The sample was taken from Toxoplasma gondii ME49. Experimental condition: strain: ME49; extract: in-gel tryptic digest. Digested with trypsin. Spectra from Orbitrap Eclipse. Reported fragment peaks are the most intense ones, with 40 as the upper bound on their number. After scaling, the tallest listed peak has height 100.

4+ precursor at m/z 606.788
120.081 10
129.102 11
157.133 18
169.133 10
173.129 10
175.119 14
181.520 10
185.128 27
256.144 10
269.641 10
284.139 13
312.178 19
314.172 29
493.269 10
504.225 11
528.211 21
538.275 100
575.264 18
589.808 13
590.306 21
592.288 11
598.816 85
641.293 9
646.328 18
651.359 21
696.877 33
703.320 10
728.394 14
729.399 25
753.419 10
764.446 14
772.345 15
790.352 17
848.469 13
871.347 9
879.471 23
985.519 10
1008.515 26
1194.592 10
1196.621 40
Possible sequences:
1) KNTC[Carbamidomethyl]AQSIDDPWEDIIPEHR, 99%
Bond coverage: 13 of 19 | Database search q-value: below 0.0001 | Protein match: Uncharacterized protein (TGME49_286600, S8FBH9)
Identified fragments:
ion	m/z
y1	175.119
PW-CO internal	256.144
y4++	269.641
PW internal	284.139
y2	312.178
b4	504.225
DPWE internal	528.211
y4	538.275
b5	575.264
PWEDI internal	641.293
y10++	646.328
y5	651.359
b6	703.320
y6	764.446
b7-H2O	772.345
b7	790.352
y7	879.471
y8	1008.515
y9	1194.592